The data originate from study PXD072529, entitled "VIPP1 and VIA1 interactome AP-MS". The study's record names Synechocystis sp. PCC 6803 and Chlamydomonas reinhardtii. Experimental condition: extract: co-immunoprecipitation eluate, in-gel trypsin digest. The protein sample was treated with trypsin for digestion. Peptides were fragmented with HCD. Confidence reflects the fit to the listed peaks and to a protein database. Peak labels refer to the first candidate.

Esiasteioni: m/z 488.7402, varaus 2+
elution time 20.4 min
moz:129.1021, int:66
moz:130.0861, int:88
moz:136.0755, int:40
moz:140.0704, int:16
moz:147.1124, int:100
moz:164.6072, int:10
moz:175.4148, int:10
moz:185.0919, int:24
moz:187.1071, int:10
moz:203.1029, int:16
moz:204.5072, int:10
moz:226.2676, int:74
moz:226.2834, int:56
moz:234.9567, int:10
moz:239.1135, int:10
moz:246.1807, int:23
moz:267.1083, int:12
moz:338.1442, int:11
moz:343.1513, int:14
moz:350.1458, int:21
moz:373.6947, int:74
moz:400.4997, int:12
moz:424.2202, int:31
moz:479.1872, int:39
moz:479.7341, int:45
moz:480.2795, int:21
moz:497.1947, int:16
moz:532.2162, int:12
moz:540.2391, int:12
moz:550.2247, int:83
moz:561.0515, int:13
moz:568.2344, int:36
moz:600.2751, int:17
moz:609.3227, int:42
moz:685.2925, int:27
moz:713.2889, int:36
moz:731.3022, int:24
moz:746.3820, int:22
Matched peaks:
y1 147.1124
y2 246.1807
y4 480.2795
y5 609.3227
y6 746.3820
y6++ 373.6947
y7++ 424.2202
b4 497.1947
b5 568.2344
b6 731.3022
y1-H2O 129.1021
y1-NH3 130.0861
b3-H2O 350.1458
b4-H2O 479.1872
b5-H2O 550.2247
b6-H2O 713.2889
a2 203.1029
a5 540.2391
p-H2O++ 479.7341
TH internal 239.1135
HE internal 267.1083
HEA internal 338.1442
Y immonium 136.0755
Candidate: ETHEAYVK
Confidence: confident, 99%
Mods: none
Monoisotopic mass: 975.4662 Da
Error: -0.3 ppm
Backbone bonds with an ion: 7 of 7
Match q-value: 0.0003
Neutral mass: 975.466 Da